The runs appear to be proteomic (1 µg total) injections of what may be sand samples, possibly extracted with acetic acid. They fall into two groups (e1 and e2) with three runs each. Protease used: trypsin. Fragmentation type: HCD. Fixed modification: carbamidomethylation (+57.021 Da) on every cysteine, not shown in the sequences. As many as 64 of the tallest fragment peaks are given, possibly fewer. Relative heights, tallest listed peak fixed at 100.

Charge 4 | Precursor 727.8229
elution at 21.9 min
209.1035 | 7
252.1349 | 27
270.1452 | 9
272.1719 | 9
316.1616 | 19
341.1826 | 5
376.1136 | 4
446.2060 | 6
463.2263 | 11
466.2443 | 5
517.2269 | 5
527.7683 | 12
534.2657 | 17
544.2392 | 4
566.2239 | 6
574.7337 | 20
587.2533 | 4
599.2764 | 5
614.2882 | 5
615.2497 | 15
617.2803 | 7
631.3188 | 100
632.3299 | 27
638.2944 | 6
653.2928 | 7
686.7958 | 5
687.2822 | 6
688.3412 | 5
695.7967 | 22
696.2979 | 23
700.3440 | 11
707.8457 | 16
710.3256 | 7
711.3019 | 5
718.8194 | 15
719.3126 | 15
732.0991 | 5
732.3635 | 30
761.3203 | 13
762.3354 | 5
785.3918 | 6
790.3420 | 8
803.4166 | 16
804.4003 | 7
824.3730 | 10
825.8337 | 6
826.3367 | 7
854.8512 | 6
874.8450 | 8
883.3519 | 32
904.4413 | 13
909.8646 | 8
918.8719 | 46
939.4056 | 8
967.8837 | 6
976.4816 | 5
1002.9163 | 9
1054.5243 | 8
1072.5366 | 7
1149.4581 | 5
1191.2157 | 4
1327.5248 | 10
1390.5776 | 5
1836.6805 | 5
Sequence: KEEEHHENDIEMEDAPATATPASSNR
Certainty: confident, 99%
Error: +1.6 ppm
Intensity explained: 69%
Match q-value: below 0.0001
Measured neutral mass: 2907.262 Da
Annotation:
463.2263 → y4+
534.2657 → y5+ +A
631.3188 → y6+ +P
316.1616 → y6++
732.3635 → y7+ +T
803.4166 → y8+ +A
904.4413 → y9+ +T
1072.5366 → y11+ +PA
824.3730 → y16++
653.2928 → b5+
790.3420 → b6+ +H
517.2269 → b8++ +EN
574.7337 → b9++ +D
1390.5776 → b11+ +IE
695.7967 → b11++
761.3203 → b12++ +M
825.8337 → b13++ +E
883.3519 → b14++ +D
918.8719 → b15++ +A
1002.9163 → b17++ +PA
446.2060 → y4-NH3+
614.2882 → y6-NH3+
785.3918 → y8-H2O+
1054.5243 → y11-H2O+
527.7683 → y11-H2O++
566.2239 → b9-NH3++
686.7958 → b11-H2O++
687.2822 → b11-NH3++
874.8450 → b14-NH3++
909.8646 → b15-H2O++
252.1349 → int PAT-H2O
270.1452 → int PAT
341.1826 → int APAT
696.2979 → b11++ 13C
826.3367 → b13++ 13C